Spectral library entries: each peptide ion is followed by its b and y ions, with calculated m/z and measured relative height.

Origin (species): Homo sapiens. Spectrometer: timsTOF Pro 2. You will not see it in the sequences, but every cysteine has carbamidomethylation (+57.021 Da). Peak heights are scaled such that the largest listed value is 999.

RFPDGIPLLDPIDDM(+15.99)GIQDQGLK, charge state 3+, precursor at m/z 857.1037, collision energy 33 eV
[1235.557,338] [y11]  [1124.610,141] [b10]
[1005.503,549] [y9]  [942.475,506] [y17(2+)]
[941.474,492] [b17(2+)]  [896.499,324] [b8]
[884.932,563] [b16(2+)]  [858.468,310] [y8]
[856.422,886] [b15(2+)]  [801.446,324] [y7]
[783.415,520] [b7]  [780.864,563] [y14(2+)]
[725.390,225] [b13(2+)]  [723.351,676] [y13(2+)]
[688.362,352] [y6]  [686.362,169] [b6]
[667.877,760] [b12(2+)]  [618.282,999] [y11(2+)]
[611.335,633] [b11(2+)]  [562.809,886] [b10(2+)]
[560.304,506] [y5]  [516.257,886] [b4]
[505.295,957] [b9(2+)]  [392.211,929] [b7(2+)]
[317.218,324] [y3]

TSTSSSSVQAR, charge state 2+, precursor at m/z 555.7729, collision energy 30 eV
[922.459,581] [y9]  [821.411,636] [y8]
[734.379,999] [y7]  [647.347,509] [y6]
[560.315,672] [y5]  [551.231,944] [b6]
[374.215,454] [y3]

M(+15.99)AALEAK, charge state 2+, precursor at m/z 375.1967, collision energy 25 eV
[603.281,265] [b6]  [602.351,408] [y6]
[532.244,530] [b5]  [531.314,907] [y5]
[460.277,703] [y4]  [403.201,408] [b4]
[347.193,999] [y3]  [290.117,795] [b3]
[219.080,265] [b2]  [218.150,235] [y2]

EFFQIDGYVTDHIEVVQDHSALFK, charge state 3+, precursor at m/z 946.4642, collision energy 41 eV
[1207.603,529] [y21(2+)]  [1143.574,129] [y20(2+)]
[1087.032,517] [y19(2+)]  [1044.547,118] [y9]
[1029.518,270] [y18(2+)]  [945.479,176] [y8]
[919.476,470] [y16(2+)]  [897.423,776] [b15(2+)]
[869.942,494] [y15(2+)]  [847.888,635] [b14(2+)]
[837.378,529] [b7]  [819.418,282] [y14(2+)]
[817.420,494] [y7]  [780.356,282] [b6]
[761.904,787] [y13(2+)]  [726.825,423] [b12(2+)]
[702.393,270] [y6]  [665.329,905] [b5]
[572.311,646] [y10(2+)]  [565.334,376] [y5]
[552.245,917] [b4]  [522.777,470] [y9(2+)]
[478.302,646] [y4]  [473.243,623] [y8(2+)]
[424.187,999] [b3]  [277.118,646] [b2]

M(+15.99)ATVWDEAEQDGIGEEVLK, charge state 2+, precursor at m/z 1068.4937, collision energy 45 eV
[1349.531,380] [b12]  [1287.643,698] [y12]
[1216.606,587] [y11]  [1177.483,159] [b10]
[1087.563,380] [y10]  [959.504,555] [y9]
[920.382,174] [b8]  [849.345,333] [b7]
[844.477,602] [y8]  [787.456,190] [y7]
[720.302,396] [b6]  [674.372,999] [y6]
[617.350,333] [y5]  [605.275,365] [b5]
[488.308,317] [y4]  [419.196,571] [b4]
[359.265,523] [y3]  [320.127,444] [b3]
[219.080,634] [b2]

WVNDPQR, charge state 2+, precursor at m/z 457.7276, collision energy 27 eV
[728.369,267] [y6]  [629.300,910] [y5]
[612.278,144] [b5]  [515.257,83] [y4]
[515.225,83] [b4]  [400.230,999] [y3]
[400.198,172] [b3]  [303.178,32] [y2]
[286.155,164] [b2]